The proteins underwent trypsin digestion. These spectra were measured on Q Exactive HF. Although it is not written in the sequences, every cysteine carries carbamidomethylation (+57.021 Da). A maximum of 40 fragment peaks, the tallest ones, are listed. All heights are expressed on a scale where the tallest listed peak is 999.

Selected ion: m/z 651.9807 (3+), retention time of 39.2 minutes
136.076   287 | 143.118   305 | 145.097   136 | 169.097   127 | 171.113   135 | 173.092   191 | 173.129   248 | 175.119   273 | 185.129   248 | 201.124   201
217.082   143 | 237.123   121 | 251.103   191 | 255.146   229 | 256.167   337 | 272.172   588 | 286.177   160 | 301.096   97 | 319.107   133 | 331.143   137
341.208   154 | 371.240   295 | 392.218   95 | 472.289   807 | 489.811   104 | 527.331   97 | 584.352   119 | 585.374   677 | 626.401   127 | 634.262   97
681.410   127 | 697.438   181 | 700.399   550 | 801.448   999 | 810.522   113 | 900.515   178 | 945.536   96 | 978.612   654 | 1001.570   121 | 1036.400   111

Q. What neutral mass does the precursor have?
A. It is 1952.920 Da, since (m/z − 1.00728) × 3 gives that value.

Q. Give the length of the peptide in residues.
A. Number of residues: 18.

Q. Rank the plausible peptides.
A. GLCGTYDGETVTDLTVPR
ID confidence: very strong

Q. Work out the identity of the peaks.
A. {"y1": 175.119, "y2": 272.172, "y3": 371.240, "y4": 472.289, "y5": 585.374, "y6": 700.399, "y7": 801.448, "y8": 900.515, "y9": 1001.570, "b2": 171.113, "b3": 331.143, "y2-NH3": 255.146, "y7-H2O(2+)": 392.218, "b6-H2O": 634.262, "b10-H2O": 1036.400, "a2": 143.118, "TV-CO internal": 173.129, "TV internal": 201.124, "TD internal": 217.082, "CGT-H2O internal": 301.096, "CGT internal": 319.107, "imm Y": 136.076}

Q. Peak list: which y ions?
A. y1, y2, y3, y4, y5, y6, y7, y8 and y9.